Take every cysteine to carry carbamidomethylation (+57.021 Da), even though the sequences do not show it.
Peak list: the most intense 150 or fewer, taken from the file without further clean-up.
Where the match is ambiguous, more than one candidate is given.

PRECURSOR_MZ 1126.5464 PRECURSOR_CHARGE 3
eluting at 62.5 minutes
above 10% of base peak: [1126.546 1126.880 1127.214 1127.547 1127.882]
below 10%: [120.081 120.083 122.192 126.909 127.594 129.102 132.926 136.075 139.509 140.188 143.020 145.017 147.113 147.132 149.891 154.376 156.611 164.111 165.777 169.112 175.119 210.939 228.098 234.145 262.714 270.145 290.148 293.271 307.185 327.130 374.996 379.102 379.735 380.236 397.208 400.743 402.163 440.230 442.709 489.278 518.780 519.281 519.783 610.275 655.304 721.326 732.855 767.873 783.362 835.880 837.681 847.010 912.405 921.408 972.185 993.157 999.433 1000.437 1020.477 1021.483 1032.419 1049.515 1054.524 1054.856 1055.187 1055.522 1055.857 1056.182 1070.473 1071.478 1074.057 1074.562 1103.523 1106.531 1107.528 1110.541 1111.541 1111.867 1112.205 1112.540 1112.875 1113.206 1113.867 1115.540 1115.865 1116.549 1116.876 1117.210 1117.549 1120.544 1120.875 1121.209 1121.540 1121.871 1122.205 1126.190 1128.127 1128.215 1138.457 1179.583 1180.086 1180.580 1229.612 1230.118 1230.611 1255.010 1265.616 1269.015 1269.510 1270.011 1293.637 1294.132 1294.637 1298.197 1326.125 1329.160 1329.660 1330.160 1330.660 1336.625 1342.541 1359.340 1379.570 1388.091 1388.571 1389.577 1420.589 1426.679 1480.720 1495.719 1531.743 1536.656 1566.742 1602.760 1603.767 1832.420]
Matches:
- SENAYRAEVPLYASMLTQAMDYDRIVAGSR (confidence 90%)
Mods: none | Explained intensity: 81% | Backbone bonds with an ion: 11 of 29 | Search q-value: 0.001 | Source protein: Antigen 43 (flu, P39180) | Location: 702-731 | Residues the ladder does not order: S1-E2, N3-A4, Y5-R6, P10-A13, S14-D21, Y22-D23, R24-I25, V26-S29
Explained peaks: 136.075 immonium Y, 175.119 y1, 379.735 y7 2+, 380.236 y7 2+ 13C, 397.208 int. AEVP, 402.163 b4, 489.278 y5, 518.780 y9 2+, 519.281 y9 2+ 13C, 519.783 y9 2+ 13C2, 721.326 b6, 732.855 b13 2+, 921.408 b8, 1020.477 b9, 1021.483 b9 13C, 1054.524 y28 3+, 1054.856 y28 3+ 13C, 1055.187 y28 3+ 13C2, 1055.522 y28 3+ 13C3, 1120.544 precursor-H2O 3+, 1120.875 precursor-H2O 3+ 13C, 1121.209 precursor-H2O 3+ 13C2, 1121.540 precursor-H2O 3+ 13C3, 1126.546 precursor 3+, 1126.880 precursor 3+ 13C, 1127.214 precursor 3+ 13C2, 1127.547 precursor 3+ 13C3, 1179.583 y21 2+, 1180.086 y21 2+ 13C, 1180.580 y21 2+ 13C2, 1293.637 y23 2+, 1294.132 y23 2+ 13C, 1294.637 y23 2+ 13C2, 1329.160 y24 2+, 1329.660 y24 2+ 13C, 1330.160 y24 2+ 13C2, 1330.660 y24 2+ 13C3, 1336.625 y12-NH3

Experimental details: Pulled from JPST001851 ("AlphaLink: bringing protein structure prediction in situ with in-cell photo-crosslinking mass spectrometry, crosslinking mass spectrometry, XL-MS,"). Sample source (organism): Escherichia coli. The digesting enzyme was trypsin. Measurements were performed with Orbitrap Fusion Lumos as the instrument.